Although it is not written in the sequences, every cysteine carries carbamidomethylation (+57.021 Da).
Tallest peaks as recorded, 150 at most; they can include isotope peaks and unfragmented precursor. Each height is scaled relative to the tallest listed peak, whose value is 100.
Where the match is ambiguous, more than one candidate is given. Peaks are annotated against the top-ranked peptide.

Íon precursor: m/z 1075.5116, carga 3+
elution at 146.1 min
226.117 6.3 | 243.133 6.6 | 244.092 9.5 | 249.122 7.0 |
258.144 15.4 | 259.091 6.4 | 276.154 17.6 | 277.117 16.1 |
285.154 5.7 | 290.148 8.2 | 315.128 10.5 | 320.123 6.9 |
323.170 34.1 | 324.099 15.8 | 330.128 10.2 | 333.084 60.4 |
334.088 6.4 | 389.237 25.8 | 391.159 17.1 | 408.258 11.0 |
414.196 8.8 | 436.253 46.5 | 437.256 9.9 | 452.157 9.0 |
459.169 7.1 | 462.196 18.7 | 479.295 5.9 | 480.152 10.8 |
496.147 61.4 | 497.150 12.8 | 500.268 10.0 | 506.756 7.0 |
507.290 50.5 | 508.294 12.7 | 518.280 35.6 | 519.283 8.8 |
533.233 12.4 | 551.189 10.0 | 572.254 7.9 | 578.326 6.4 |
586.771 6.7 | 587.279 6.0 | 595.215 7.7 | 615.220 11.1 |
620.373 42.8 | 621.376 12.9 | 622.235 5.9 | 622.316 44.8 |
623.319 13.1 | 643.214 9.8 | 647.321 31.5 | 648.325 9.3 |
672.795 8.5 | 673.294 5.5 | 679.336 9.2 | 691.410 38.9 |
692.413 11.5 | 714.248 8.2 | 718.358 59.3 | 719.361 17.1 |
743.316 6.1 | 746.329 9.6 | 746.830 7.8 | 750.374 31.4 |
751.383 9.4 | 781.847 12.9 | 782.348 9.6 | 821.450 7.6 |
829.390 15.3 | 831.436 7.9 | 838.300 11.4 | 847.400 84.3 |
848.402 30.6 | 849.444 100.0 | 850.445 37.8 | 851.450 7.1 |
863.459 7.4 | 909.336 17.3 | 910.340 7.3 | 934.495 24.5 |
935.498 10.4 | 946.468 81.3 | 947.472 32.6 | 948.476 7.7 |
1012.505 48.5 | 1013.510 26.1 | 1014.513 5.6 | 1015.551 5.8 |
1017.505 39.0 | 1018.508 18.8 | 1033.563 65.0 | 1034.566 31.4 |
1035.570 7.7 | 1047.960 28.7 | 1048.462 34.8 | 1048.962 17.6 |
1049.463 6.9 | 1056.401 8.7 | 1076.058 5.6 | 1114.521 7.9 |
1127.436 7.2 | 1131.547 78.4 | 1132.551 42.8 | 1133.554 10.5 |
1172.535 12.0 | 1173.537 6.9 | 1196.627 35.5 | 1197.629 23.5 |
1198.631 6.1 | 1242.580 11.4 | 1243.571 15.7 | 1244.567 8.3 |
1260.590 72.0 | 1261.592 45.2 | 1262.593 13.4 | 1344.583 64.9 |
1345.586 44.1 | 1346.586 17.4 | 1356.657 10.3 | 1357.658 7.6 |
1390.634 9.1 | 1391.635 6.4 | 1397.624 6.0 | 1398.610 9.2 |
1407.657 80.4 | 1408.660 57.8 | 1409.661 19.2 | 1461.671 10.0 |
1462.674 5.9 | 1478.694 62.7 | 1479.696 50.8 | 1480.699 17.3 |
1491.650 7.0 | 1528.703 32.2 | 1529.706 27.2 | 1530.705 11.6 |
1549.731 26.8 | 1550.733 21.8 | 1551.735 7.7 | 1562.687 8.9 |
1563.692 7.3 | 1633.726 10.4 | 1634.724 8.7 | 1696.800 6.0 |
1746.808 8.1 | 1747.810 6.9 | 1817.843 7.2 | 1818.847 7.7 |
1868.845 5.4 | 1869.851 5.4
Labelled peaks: y2 +EK at 276.154, y3 +L at 389.237, y4 +E at 518.280, y5 +E at 647.321, y6 +A at 718.358, y7 +E at 847.400, y8 +V at 946.468, y9 +A at 1017.505, y10 +N at 1131.547, y11 +E at 1260.590, y12 +F at 1407.657, y13 +A at 1478.694, y14 +A at 1549.731, y15 +F at 1696.800, y17 +GD at 1868.845, b5 at 507.290, b6 +I at 620.373, b7 +A at 691.410, b9 +N[+0.9840]G at 863.459, b10 +A at 934.495, b11 +V at 1033.563, b12 +Y at 1196.627, b13 +C at 1356.657, b15 +GD at 1528.703, b17 +FA at 1746.808, b18 +A at 1817.843, y2-H2O at 258.144, y4-H2O at 500.268, y7-H2O at 829.390, y10-NH3 at 1114.521, y11-H2O at 1242.580, y11-NH3 at 1243.571, y12-NH3 at 1390.634, y13-NH3 at 1461.671, b11-H2O at 1015.551, a5 at 479.295, internal-PQ at 226.117, internal-EL at 243.133, internal-EN at 244.092, internal-FE-CO at 249.122, internal-EE at 259.091, internal-FE at 277.117, internal-NAV at 285.154, internal-FAA at 290.148, internal-ENA at 315.128, internal-GDF at 320.123, internal-PPQ at 323.170, internal-YC at 324.099, internal-EAE at 330.128, internal-CGD at 333.084, internal-FEN at 391.159, internal-ENAV at 414.196, internal-LPPQ at 436.253, internal-EAEE at 459.169, internal-AFEN at 462.196, internal-CGDF at 480.152, internal-YCGD at 496.147, internal-PPQIAN[+0.9840] at 622.316, internal-CGD M+1 at 334.088, internal-LPPQ M+1 at 437.256, internal-YCGD M+1 at 497.150, b5 M+1 at 508.294, y4 M+1 at 519.283, b6 M+1 at 621.376, internal-PPQIAN[+0.9840] M+1 at 623.319, y5 M+1 at 648.325, b7 M+1 at 692.413, y6 M+1 at 719.361, y7 M+1 at 848.402, b10 M+1 at 935.498, y8 M+1 at 947.472, y8 M+2 at 948.476, y9 M+1 at 1018.508, b11 M+1 at 1034.566, b11 M+2 at 1035.570, y10 M+1 at 1132.551, y10 M+2 at 1133.554, b12 M+1 at 1197.629, b12 M+2 at 1198.631, y11-NH3 M+1 at 1244.567, y11 M+1 at 1261.592, y11 M+2 at 1262.593, b13 M+1 at 1357.658, y12-NH3 M+1 at 1391.635, y12 M+1 at 1408.660, y12 M+2 at 1409.661, y13-NH3 M+1 at 1462.674, y13 M+1 at 1479.696, y13 M+2 at 1480.699, b15 M+1 at 1529.706, b15 M+2 at 1530.705, y14 M+1 at 1550.733, y14 M+2 at 1551.735, b17 M+1 at 1747.810, b18 M+1 at 1818.847, y17 M+1 at 1869.851
Peptide call: ALPPQIAN[+0.9840]GAVYCGDFAAFENAVEAEELEK
Confidence in the match: 95%
Modifications: deamidation on N8 | Calculated mass: 3223.5020 Da | Error: +3.4 ppm | Explained intensity: 73% | Bond coverage: 22 of 29 | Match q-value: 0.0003 | Protein match: SH3 domain-binding glutamic acid-rich-like protein 3 (zgc:153284, A0A671VR41) | Protein positions: 58-87 | Taxon: Sparus aurata | Residues the ladder does not order: A1-Q5, N8-G9, G14-D15, E29-K30

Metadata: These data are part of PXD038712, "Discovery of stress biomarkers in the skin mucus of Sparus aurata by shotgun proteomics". The sample material stems from Sparus aurata. Conditions of this sample: material: skin mucus; treatment: hypoxia. Proteins were digested with trypsin. Run on Q Exactive.